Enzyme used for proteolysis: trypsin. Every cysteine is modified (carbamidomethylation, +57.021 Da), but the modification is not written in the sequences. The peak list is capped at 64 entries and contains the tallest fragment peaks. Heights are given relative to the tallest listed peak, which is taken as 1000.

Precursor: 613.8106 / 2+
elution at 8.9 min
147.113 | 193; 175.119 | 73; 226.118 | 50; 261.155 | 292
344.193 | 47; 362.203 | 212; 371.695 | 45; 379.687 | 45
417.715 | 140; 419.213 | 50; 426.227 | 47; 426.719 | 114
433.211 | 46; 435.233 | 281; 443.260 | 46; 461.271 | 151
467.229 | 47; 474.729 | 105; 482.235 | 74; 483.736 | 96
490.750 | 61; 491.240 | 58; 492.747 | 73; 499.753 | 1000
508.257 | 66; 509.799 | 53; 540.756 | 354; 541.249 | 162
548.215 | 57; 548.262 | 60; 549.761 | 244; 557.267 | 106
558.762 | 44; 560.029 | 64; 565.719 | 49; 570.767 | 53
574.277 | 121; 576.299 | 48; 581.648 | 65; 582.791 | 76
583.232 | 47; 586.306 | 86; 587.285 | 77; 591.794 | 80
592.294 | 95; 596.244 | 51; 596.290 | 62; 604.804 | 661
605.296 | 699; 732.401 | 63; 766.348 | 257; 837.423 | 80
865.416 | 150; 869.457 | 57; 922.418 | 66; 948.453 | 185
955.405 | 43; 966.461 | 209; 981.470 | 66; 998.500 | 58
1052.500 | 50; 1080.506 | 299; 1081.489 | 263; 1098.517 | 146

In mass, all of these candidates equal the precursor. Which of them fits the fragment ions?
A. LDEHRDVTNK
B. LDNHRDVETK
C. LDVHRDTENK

Option A.

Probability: 99%
Ion assignments: {"147.113": "y1", "261.155": "y2", "362.203": "y3", "461.271": "y4", "576.299": "y5", "732.401": "y6", "869.457": "y7", "435.233": "y7^2", "998.500": "y8", "499.753": "y8^2", "557.267": "y9^2", "766.348": "b6", "865.416": "b7", "433.211": "b7^2", "966.461": "b8", "483.736": "b8^2", "1080.506": "b9", "540.756": "b9^2", "344.193": "y3-H2O", "443.260": "y4-H2O", "426.227": "y7-H2O^2", "426.719": "y7-NH3^2", "981.470": "y8-NH3", "490.750": "y8-H2O^2", "491.240": "y8-NH3^2", "548.262": "y9-H2O^2", "948.453": "b8-H2O", "474.729": "b8-H2O^2", "837.423": "a7", "604.804": "precursor-H2O^2", "605.296": "precursor-NH3^2"}